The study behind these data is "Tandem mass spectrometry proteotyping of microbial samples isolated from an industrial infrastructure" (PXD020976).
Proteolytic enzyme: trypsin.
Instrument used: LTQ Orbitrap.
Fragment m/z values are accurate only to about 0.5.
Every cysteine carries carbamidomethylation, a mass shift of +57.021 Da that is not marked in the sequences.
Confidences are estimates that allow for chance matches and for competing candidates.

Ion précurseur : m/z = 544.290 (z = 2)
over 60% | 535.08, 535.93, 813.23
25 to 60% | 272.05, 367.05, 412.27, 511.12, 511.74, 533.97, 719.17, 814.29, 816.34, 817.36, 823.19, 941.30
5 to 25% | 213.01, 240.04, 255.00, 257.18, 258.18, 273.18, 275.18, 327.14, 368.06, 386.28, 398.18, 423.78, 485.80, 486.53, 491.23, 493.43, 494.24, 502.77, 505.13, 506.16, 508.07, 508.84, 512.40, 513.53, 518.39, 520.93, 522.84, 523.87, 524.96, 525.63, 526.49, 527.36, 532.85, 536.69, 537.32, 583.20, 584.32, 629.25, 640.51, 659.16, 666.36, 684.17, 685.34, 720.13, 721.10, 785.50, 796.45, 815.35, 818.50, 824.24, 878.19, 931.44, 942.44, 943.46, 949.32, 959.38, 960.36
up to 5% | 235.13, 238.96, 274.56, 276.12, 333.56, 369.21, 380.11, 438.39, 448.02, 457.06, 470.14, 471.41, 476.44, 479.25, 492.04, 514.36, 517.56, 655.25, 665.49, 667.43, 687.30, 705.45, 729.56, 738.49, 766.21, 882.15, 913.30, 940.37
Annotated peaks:
255.00 → b2-17
272.05 → b2
275.18 → y2
470.14 → b4
505.13 → y4
535.08 → prec-18^2
583.20 → b5
584.32 → b5 13C
684.17 → b6
719.17 → y6
720.13 → y6 13C
813.23 → b7
814.29 → b7 13C
816.34 → y7
817.36 → y7 13C
931.44 → y8
941.30 → b8
942.44 → b8 13C
What it could be:
#1 RDPTLTEQK, 0.99
Modified residues: none | Formula: C45H78N14O17 | Monoisotopic mass: 1086.5669 Da | Intensity explained: 41% | Protein match: Long-chain-fatty-acid--CoA ligase (fadD_2, A0A2P4RER8) | Position in protein: 515-523 | Stretches of unproven order: none